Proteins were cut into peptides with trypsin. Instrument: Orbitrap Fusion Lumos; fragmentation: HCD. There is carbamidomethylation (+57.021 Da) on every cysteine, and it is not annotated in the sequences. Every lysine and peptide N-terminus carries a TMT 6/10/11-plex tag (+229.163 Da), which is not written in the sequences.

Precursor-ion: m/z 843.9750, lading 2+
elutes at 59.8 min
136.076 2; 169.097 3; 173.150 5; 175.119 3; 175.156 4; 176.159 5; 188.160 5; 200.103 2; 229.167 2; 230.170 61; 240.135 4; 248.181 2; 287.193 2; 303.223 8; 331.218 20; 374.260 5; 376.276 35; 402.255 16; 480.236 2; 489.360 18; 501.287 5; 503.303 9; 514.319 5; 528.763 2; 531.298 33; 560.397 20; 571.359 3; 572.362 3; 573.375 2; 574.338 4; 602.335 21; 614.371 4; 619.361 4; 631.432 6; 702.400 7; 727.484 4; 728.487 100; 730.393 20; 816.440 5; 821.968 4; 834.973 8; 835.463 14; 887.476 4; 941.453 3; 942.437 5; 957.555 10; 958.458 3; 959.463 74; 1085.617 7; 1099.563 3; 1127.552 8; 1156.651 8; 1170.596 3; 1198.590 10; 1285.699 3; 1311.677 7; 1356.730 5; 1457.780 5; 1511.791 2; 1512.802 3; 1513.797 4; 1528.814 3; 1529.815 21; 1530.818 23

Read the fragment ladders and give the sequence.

Since the precursor at m/z 843.9750 has charge 2+, its neutral mass is 1685.935 Da.

For the y series, read from the C-terminus and start from water plus a proton (19.018):
y1 376.276: +357.258 = K(+229.16)
y2 489.360: +113.084 = L/I
y3 560.397: +71.037 = A
y4 631.432: +71.035 = A
y5 728.487: +97.055 = P
y7 957.555: +229.068 = maybe D + N; order not shown
y8 1085.617: +128.062 = Q
y9 1156.651: +71.034 = A
y10 1285.699: +129.048 = E
y11 1356.730: +71.031 = A
From: last y ion; to: whole peptide (MH+); difference: 330.21 = T with the terminal +229.16

We read the b series from the N-terminus, starting from a proton (1.007):
b1 331.218: +330.211 = T with the terminal +229.16
b2 402.255: +71.037 = A
b3 531.298: +129.043 = E
b4 602.335: +71.037 = A
b5 730.393: +128.058 = Q
b7 959.463: +229.070 = maybe D + N; order not shown
b9 1127.552: +168.089 = maybe A + P; order not shown
b10 1198.590: +71.038 = A
b11 1311.677: +113.087 = L/I
From the final b ion to the whole peptide (MH+ minus water): 357.26 = K(+229.16)

That gives TAEAQ<gap 229.070>PAALK; these steps do not settle the rest. I and L are not distinguished.

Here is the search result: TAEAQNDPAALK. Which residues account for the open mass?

ND accounts for the 229.070 gap (calc. 229.070).
Peptide mass: 1685.935 Da (calculated).

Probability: 99%
Labelled peaks: PA internal = 169.097, AQ internal = 200.103, intact tag = 230.170, PAA internal = 240.135, a1 = 303.223, b1 = 331.218, a2 = 374.260, y1 = 376.276, b2 = 402.255, y2 = 489.360, a3 = 503.303, b3 = 531.298, y3 = 560.397, a4 = 574.338, b4 = 602.335, y4 = 631.432, a5 = 702.400, y5 = 728.487, b5 = 730.393, prec-H2O++ = 834.973, prec-NH3++ = 835.463, b7-H2O = 941.453, b7-NH3 = 942.437, y7 = 957.555, b7 = 959.463, y8 = 1085.617, a9 = 1099.563, b9 = 1127.552, y9 = 1156.651, a10 = 1170.596, b10 = 1198.590, y10 = 1285.699, b11 = 1311.677, y11 = 1356.730